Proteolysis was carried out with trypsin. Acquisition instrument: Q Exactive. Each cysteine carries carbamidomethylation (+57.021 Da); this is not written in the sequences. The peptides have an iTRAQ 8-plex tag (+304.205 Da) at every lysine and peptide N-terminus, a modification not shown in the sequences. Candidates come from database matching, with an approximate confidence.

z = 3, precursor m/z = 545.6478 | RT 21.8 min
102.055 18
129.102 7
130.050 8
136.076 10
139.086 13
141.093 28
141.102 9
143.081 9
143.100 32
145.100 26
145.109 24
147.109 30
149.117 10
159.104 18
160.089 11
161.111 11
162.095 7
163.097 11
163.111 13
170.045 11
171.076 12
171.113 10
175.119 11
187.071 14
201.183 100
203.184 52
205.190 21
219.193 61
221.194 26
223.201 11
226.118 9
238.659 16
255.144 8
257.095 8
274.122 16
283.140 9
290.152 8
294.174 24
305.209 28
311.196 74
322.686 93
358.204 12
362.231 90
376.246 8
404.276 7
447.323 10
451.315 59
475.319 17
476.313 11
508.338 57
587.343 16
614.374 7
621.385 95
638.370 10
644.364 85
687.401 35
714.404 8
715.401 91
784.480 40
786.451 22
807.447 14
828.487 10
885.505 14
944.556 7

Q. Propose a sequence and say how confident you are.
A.
1. GPQGALGEP[Oxidation]GK [fairly high]

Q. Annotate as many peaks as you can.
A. 451.315 (y1), 508.338 (y2), 621.385 (y3), 311.196 (y3++), 807.447 (y5), 362.231 (b1), 587.343 (b3), 644.364 (b4), 715.401 (b5), 828.487 (b6), 885.505 (b7), 687.401 (a5), 283.140 (internal-PQG), 102.055 (Imm-E), 305.209 (cleaved tag)